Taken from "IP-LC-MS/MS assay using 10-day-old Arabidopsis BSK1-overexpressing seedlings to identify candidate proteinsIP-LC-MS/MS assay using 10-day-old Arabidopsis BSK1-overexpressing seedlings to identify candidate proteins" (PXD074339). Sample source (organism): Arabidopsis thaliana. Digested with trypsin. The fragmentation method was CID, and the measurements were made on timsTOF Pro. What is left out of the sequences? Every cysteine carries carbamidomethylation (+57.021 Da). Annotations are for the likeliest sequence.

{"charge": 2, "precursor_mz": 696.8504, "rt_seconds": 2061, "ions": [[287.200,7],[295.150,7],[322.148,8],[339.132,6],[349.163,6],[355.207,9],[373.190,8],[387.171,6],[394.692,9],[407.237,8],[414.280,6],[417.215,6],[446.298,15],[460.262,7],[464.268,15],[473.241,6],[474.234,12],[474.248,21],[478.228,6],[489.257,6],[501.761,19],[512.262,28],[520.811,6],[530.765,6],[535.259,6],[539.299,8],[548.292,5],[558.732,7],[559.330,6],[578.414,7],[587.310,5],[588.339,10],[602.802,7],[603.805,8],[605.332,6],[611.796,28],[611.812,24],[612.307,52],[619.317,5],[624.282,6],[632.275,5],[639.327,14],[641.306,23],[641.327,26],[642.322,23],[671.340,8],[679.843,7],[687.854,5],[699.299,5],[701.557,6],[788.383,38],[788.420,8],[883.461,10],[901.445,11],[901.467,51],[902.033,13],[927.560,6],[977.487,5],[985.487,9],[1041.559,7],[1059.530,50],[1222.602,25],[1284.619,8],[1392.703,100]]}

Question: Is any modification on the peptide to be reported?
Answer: No.

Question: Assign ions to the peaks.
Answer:
precursor 1392.703
y(9) 1059.530
y(6) 788.383
y(10)^2+ 611.796
y(4) 512.262
y(10) 1222.602
y(5) 641.306
y(8)^2+ 501.761
b(5)-H2O 474.234
y(7) 901.445
y(7)-H2O 883.461
y(6)^2+ 394.692
y(8)-NH3 985.487
b(4)-H2O 373.190
y(2)-NH3 295.150
y(10)-H2O^2+ 602.802
b(6) 605.332
y(5)-NH3 624.282
b(6)-H2O 587.310
precursor-H2O^2+ 687.854

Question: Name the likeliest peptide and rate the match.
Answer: AVYGTLFEAEHR, 99%

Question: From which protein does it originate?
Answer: Cytochrome P450 97B3, chloroplastic (CYP97B3, O23365), residues 255 to 266; the same sequence is also encoded elsewhere (other genes: 2).

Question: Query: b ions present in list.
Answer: b6.

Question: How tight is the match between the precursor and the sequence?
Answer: Taking 696.8490 as the calculated m/z, the error equals +2.1 ppm.